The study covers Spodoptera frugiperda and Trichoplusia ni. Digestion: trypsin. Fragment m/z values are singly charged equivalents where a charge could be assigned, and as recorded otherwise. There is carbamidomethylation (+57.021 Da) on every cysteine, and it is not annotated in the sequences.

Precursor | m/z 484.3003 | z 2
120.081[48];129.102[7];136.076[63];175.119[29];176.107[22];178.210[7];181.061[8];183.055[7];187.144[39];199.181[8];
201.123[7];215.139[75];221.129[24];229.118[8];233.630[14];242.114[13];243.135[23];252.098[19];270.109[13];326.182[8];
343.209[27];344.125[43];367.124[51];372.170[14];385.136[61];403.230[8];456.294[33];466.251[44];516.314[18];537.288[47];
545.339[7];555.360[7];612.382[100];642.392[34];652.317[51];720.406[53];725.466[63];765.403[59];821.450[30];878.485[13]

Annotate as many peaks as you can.
- 175.119: y1
- 215.139: a2
- 243.135: b2
- 326.182: y3-NH3
- 343.209: y3
- 456.294: y4
- 555.360: y5
- 612.382: y6
- 725.466: y7

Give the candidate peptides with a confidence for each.
ELLGVLPAR - confident

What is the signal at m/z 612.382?
The identity of the m/z 612.382 peak is y6: the last 6 residues (GVLPAR), charge 1+.

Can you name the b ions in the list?
b2.

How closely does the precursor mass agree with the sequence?
The calculated m/z equals 484.3004; accordingly, the error equals -0.2 ppm.